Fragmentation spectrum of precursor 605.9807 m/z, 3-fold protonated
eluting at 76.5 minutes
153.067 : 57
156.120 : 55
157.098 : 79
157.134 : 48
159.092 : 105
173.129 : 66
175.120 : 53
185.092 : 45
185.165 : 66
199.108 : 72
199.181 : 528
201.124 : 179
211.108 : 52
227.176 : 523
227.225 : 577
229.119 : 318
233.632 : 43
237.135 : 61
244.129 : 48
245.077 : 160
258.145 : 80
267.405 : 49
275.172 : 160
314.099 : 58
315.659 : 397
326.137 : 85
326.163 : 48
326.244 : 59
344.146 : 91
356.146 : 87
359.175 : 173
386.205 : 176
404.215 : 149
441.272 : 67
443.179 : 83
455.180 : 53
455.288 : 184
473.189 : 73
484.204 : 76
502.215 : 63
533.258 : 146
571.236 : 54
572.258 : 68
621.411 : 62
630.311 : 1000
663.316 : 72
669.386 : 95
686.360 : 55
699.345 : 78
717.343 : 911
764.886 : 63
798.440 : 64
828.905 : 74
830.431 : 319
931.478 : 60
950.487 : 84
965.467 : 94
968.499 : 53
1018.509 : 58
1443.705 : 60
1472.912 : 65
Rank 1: LLVEVDESTLSPEEQK
Certainty: firm
PTMs: none | Intensity explained: 74% | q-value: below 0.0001 | From protein: Splicing factor 3B subunit 1 (sf3b1, F1QQZ1) | Protein positions: 489-504 | Species: Danio rerio | Measured neutral mass: 1814.920 Da | Order taken from the database: V5-D6, Q15-K16
Peaks accounted for: 630.311: y(5), 717.343: y(6), 199.181: a(2), 227.176: b(2), 315.659: y(5)^2+, 830.431: y(7), 229.119: int(VE), 455.288: b(4), 201.124: int(LS), 386.205: y(3)-H2O, 359.175: y(6)^2+, 275.172: y(2), 245.077: int(DE), 404.215: y(3), 533.258: y(4), 669.386: b(6), 344.146: int(EVD), 356.146: int(PEE), 326.137: int(EVD-H2O), 443.179: int(SPEE), 258.145: y(2)-NH3, 157.098: int(SP-CO), 484.204: int(PEEQ), 473.189: int(EVDE), 441.272: int(LVEV), 173.129: int(LS-CO), 931.478: y(8), 326.244: b(3), 1018.509: y(9), 968.499: b(9)-H2O, 211.108: int(VE-H2O), 185.092: int(SP)

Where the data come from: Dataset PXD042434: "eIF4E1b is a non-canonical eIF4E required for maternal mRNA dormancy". The sample material stems from Danio rerio. Proteins were proteolysed with trypsin. These are HCD spectra.